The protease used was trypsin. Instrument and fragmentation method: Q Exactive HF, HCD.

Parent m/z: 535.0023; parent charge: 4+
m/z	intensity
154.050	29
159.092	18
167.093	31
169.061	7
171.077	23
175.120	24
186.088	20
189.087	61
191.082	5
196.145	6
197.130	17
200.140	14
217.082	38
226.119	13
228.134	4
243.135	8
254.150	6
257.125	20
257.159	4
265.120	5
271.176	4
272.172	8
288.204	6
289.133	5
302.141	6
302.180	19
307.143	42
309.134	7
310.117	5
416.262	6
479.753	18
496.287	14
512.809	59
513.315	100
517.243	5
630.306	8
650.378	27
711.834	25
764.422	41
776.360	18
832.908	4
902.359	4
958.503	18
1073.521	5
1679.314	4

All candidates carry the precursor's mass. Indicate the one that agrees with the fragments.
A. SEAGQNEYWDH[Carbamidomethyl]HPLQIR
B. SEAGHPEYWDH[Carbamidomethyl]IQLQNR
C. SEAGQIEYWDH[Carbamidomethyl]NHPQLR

Best fit: C
Matched b and y fragment ions: 5 for A, 2 for B and 15 for C.

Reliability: fairly confident
Labelled peaks: 159.092 -> W immonium; 175.120 -> y(1); 186.088 -> int. GQ; 189.087 -> a(2); 217.082 -> b(2); 226.119 -> int. PQ; 243.135 -> int. IE; 257.125 -> int. AGQ; 257.159 -> y(4)²⁺; 271.176 -> y(2)-NH3; 288.204 -> y(2); 309.134 -> int. H[Carbamidomethyl]N; 310.117 -> int. DH[Carbamidomethyl]; 416.262 -> y(3); 479.753 -> y(7)²⁺; 496.287 -> y(4)-NH3; 513.315 -> y(4); 630.306 -> y(9)²⁺; 650.378 -> y(5); 711.834 -> y(10)²⁺; 764.422 -> y(6); 776.360 -> y(11)²⁺; 832.908 -> y(12)²⁺; 958.503 -> y(7); 1073.521 -> y(8)